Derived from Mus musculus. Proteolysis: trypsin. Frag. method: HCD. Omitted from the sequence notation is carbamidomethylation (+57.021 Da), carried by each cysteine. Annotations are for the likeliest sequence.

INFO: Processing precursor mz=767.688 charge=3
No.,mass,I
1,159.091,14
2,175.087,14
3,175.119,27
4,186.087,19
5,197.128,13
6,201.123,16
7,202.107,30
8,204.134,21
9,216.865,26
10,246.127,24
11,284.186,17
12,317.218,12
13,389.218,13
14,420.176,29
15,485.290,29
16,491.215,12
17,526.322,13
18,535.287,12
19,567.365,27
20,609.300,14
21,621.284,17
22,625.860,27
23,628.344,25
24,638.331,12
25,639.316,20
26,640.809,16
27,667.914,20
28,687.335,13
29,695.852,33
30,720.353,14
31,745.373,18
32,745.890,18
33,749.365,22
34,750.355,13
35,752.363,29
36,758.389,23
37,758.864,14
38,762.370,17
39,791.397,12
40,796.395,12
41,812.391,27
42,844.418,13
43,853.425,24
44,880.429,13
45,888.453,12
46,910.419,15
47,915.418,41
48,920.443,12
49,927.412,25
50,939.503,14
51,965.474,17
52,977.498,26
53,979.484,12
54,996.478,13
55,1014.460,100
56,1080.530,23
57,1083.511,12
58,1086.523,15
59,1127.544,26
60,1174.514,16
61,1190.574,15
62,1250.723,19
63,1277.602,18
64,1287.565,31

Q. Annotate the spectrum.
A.
204.134 y2 +GK
317.218 y3 +L
535.287 y4 +W[Dioxidation]
812.391 y6 +NY
927.412 y7 +D
1014.460 y8 +S
1127.544 y9 +I
1287.565 y10 +C
752.363 b6
915.418 b7 +Y
1174.514 b9 +VC
996.478 b8-H2O
159.091 imm W

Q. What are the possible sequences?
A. FFKDVDYVCISDNYW[Dioxidation]LGK (0.90)

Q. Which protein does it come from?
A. Cytosolic non-specific dipeptidase (Cndp2, Q9D1A2), residues 184 to 201.

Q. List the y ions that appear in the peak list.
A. y2, y3, y4, y6, y7, y8, y9 and y10.

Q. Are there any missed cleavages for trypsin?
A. The number of missed sites is 1: after K3.

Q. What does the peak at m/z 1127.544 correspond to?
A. Ion y9 is the peak at m/z 1127.544: the last 9 residues (ISDNYWLGK), charge 1+.